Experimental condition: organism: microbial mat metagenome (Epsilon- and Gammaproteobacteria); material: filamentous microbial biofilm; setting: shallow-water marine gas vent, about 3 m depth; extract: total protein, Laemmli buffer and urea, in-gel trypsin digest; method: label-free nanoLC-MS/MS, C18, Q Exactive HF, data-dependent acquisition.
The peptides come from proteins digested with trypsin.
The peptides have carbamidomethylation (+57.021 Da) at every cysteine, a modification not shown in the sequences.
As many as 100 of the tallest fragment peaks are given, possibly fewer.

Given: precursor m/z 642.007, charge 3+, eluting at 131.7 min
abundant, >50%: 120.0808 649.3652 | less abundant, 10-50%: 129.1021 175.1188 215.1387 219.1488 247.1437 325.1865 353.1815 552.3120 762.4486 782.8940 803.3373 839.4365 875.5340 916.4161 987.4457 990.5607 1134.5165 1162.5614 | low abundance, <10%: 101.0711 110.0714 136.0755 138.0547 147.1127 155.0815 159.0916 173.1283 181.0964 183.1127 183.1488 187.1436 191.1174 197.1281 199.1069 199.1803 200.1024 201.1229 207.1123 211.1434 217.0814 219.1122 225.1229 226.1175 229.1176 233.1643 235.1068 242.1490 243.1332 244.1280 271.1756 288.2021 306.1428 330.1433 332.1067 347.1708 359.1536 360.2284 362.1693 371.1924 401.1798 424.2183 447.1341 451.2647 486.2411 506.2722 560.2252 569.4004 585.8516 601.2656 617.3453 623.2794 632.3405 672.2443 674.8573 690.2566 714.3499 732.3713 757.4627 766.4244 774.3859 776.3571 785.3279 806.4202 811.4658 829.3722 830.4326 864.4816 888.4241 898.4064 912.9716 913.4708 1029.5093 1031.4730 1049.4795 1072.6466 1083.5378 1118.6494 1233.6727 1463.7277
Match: VFITDDDKELLPSYLR, very high
Modifications: none
Formula: C88H138N20O28
Calculated mass: 1922.9989 Da
Matched intensity: 34%
Backbone bonds with an ion: 11 of 15
Neutral mass: 1922.999 Da
Residues the ladder does not order: E9-S13
Assigned peaks: 175.1188 is y1, 288.2021 is y2, 451.2647 is y3, 990.5607 is y8, 1118.6494 is y9, 1233.6727 is y10, 617.3453 is y10++, 674.8573 is y11++, 1463.7277 is y12, 732.3713 is y12++, 782.8940 is y13++, 839.4365 is y14++, 912.9716 is y15++, 247.1437 is b2, 360.2284 is b3, 271.1756 is y2-NH3, 774.3859 is y13-NH3++, 830.4326 is y14-H2O++, 219.1488 is a2, 332.1067 is int(TDD), 359.1536 is int(DDK), 447.1341 is int(TDDD), 120.0808 is Imm-F, 136.0755 is Imm-Y